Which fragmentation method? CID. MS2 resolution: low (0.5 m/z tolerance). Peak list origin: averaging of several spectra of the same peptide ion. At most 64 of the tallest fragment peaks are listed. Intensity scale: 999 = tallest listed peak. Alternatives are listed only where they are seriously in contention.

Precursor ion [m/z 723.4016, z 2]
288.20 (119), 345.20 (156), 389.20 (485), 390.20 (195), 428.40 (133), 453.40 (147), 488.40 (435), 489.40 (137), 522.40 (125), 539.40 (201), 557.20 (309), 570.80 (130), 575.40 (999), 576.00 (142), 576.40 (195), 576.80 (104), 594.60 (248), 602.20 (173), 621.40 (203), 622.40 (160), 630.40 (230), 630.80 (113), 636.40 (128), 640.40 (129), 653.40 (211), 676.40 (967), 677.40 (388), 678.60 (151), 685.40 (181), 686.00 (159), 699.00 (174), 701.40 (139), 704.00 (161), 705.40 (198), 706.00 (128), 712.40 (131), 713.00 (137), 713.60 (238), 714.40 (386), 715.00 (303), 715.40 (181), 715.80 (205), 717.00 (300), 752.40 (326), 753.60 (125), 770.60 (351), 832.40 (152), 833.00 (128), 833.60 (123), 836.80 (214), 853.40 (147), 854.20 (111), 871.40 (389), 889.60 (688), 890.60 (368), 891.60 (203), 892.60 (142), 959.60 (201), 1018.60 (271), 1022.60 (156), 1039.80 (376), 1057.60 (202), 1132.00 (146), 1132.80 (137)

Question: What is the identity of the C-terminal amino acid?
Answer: It is arginine (R).

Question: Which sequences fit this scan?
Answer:
1) SVQLEGGVTSVTLR [confident, 99%]

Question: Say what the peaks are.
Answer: {"288.20": "y2", "389.20": "y3", "488.40": "y4", "575.40": "y5", "676.40": "y6", "832.40": "y8", "889.60": "y9", "1018.60": "y10", "630.40": "y12++", "428.40": "b4", "557.20": "b5", "871.40": "b9", "1057.60": "b11", "539.40": "b5-H2O", "653.40": "b7-H2O", "752.40": "b8-H2O", "853.40": "b9-H2O", "714.40": "precursor-H2O++", "489.40": "y4 13C", "677.40": "y6 13C", "753.60": "b8-H2O 13C", "890.60": "y9 13C"}

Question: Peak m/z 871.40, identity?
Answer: Identity of m/z 871.40: b9 - the first 9 residues (SVQLEGGVT), charge 1+.

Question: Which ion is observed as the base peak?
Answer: Identity of m/z 575.40: y5 - the last 5 residues (SVTLR), charge 1+.